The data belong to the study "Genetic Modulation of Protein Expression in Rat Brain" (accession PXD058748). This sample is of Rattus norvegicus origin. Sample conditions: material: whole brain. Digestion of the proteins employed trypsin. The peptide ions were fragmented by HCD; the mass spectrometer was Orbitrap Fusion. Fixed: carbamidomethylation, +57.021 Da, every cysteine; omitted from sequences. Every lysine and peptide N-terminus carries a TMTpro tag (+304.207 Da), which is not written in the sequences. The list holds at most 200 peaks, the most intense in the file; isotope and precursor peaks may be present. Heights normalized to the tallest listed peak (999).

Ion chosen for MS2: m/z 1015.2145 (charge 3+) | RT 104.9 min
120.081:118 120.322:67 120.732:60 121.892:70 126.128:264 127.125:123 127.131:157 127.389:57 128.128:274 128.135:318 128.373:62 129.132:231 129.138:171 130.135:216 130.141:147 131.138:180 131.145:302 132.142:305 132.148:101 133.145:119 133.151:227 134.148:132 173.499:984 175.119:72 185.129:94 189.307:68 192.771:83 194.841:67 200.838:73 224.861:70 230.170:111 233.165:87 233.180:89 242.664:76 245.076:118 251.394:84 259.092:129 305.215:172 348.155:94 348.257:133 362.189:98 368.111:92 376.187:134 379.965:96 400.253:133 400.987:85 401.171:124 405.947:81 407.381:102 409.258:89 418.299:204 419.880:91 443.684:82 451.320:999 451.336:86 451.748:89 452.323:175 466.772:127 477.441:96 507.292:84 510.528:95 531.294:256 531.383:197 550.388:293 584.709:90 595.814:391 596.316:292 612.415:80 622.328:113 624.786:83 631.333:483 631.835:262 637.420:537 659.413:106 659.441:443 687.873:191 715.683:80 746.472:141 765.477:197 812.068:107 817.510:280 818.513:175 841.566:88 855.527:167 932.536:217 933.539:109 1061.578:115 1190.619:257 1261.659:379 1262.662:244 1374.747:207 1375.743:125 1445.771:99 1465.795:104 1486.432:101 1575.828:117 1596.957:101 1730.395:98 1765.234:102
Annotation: Imm-F = 120.081; reporter = 126.128; reporter = 127.125; reporter = 127.131; reporter = 128.128; reporter = 128.135; reporter = 129.132; reporter = 129.138; reporter = 130.135; reporter = 130.141; reporter = 131.138; reporter = 131.145; reporter = 132.142; reporter = 132.148; reporter = 133.145; reporter = 133.151; reporter = 134.148; intact tag = 305.215; internal-AEF = 348.155; internal-FLD = 376.187; b1 = 418.299; y1 = 451.320; y1 isotope = 452.323; b2 = 531.383; y2 = 550.388; y3 = 637.420; b3 = 659.441; b4 = 746.472; y4 = 765.477; b5 = 817.510; b5 isotope = 818.513; b6 = 932.536; b6 isotope = 933.539; b7 = 1061.578; b8 = 1190.619; b9 = 1261.659; b9 isotope = 1262.662; b10 = 1374.747; b10 isotope = 1375.743; b11 = 1445.771
First choice: LLQSADEEAIAEFLDESLQSVK
Confidence: secure
PTMs: only the fixed ones
Share of listed intensity explained: 54%
Bonds covered: 15 of 21
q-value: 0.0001
From protein: RCG37077, isoform CRA_b (Mtrf1, A6HTZ0)
Measured neutral mass: 3042.622 Da
Order taken from the database: E12-L18